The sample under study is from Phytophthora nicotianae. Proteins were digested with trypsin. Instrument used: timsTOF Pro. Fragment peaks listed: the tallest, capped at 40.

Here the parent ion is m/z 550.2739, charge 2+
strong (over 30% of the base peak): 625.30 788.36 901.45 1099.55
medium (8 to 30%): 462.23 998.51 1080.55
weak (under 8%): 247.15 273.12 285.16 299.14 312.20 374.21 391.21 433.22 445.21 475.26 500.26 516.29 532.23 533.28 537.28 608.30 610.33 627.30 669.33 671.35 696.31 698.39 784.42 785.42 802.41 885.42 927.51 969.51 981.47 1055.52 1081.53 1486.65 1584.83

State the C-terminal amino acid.
Arginine, i.e. R.

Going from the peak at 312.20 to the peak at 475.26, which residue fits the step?
They sit 163.06 apart, and that matches tyrosine (Y) (residue mass 163.06).

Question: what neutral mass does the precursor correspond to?
That works out to 1098.533 Da: (m/z − 1.00728) × 2.

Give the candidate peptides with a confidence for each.
1. TPLYYATDR (prob. 99%)

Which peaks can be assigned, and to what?
y4 = 462.23; y5 = 625.30; y6 = 788.36; y7 = 901.45; y8 = 998.51; b3 = 312.20; b4 = 475.26; y2-NH3 = 273.12; y4-NH3 = 445.21; y8-NH3 = 981.47; p = 1099.55; internal PLY = 374.21

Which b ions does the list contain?
b3 and b4.